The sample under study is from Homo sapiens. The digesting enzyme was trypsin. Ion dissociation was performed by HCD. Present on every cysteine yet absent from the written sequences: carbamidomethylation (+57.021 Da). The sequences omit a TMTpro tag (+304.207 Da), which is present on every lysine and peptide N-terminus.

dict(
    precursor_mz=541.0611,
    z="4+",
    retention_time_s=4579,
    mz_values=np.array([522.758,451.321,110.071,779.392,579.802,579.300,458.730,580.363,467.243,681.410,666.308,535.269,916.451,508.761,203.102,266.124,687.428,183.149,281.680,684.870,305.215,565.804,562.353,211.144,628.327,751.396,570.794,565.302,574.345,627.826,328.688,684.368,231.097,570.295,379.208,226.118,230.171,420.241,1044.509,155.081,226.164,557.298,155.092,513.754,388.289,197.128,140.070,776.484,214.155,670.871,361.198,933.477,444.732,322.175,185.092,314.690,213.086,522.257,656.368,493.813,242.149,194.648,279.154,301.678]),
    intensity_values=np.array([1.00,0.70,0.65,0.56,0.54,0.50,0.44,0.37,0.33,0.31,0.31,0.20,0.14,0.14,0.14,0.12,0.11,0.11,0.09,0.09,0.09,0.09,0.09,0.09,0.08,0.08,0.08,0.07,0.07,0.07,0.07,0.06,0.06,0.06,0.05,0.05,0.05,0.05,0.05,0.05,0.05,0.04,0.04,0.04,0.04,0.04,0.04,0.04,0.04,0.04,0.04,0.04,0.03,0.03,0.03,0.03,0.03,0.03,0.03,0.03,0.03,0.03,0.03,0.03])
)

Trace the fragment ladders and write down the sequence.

The precursor has m/z 541.0611 and charge 4+, which gives a neutral mass of 2160.215 Da.

Reading the y ions from the C-terminus, with water plus a proton (19.018) as the start:
y1 451.321: +432.303 = K(+304.21)
y2 580.363: +129.042 = E
y3 681.410: +101.047 = T
From the final y ion to the full peptide (MH+): 1479.81 = an open gap

b ions: N-terminus first, starting mass one proton (1.007):
b1 420.241: +419.234 = D with the terminal +304.21
b2 535.269: +115.028 = D
b3 666.308: +131.039 = M
b4 779.392: +113.084 = L/I
b5 916.451: +137.059 = H
b6 1044.509: +128.058 = Q

The complement of y 681.410 lies 436.31 from b 1044.509: an open gap

The steps fix DDMLHQ{436.31}TEK, where a mass stands for residues that they leave open. Each L may be isoleucine.

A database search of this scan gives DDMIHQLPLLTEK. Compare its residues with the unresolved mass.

LPLL weighs 436.305, for the gap of 436.31.
The whole peptide comes to 2160.211 Da, against 2160.215 measured.

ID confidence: confident
Interpreted peaks: y1 = 451.32; y1^2 = 226.16; y2 = 580.36; y3 = 681.41; b1 = 420.24; b2 = 535.27; b3 = 666.31; b4 = 779.39; b5 = 916.45; b5^2 = 458.73; b6 = 1044.51; b6^2 = 522.76; b7^2 = 579.30; b8^2 = 627.83; b9^2 = 684.37; y2-18 = 562.35; y2-18^2 = 281.68; y4-18 = 776.48; y6-18^2 = 493.81; b6-18^2 = 513.75; b7-18^2 = 570.30; a4 = 751.40; internal LP-28 = 183.15; internal TE-28 = 203.10; internal LP = 211.14; internal TE-18 = 213.09; internal QL-28 = 214.16; internal TE = 231.10; internal QL = 242.15; internal HQ = 266.12; internal IHQ = 379.21; imm(H) = 110.07; intact tag = 305.22; b7-18^2 isotope = 570.79; b7^2 isotope = 579.80; b8^2 isotope = 628.33; b9^2 isotope = 684.87